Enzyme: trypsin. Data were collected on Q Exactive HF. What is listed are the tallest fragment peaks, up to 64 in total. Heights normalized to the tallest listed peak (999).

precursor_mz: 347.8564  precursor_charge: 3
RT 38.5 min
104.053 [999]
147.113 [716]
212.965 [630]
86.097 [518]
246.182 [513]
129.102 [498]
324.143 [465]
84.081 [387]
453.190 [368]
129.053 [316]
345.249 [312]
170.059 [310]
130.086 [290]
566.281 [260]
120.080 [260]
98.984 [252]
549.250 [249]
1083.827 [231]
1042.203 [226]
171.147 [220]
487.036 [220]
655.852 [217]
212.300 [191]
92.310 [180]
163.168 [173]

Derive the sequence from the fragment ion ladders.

A precursor at m/z 347.8564 with charge 3+ means a neutral mass of 1040.547 Da.

y ions read from the C-terminal end; the starting point is water plus a proton (19.018):
y1 147.113: +128.095 = K
y2 246.182: +99.069 = V
y3 345.249: +99.067 = V
From: last y ion; to: whole peptide (MH+); difference: 696.31 = an unresolved gap

The b-ion series, read from the N-terminus, with a start of 1.007 (one proton):
b2 324.143: +323.136 = a gap that could be H + W
b3 453.190: +129.047 = E
b4 566.281: +113.091 = L/I

From b 566.281, y 345.249 and the neutral mass: 131.03 = M

Result: {323.136}ELMVVK, incomplete where a mass is shown. I and L are not distinguished.

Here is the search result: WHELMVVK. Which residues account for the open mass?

WH accounts for the 323.136 gap (calc. 323.138).
The whole peptide comes to 1040.548 Da, against 1040.547 measured.

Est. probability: 99%
Peaks accounted for: 84.081 = immonium K-NH3, 86.097 = immonium L/I, 104.053 = immonium M, 129.102 = y1-H2O, 130.086 = y1-NH3, 147.113 = y1, 246.182 = y2, 324.143 = b2, 345.249 = y3, 453.190 = b3, 566.281 = b4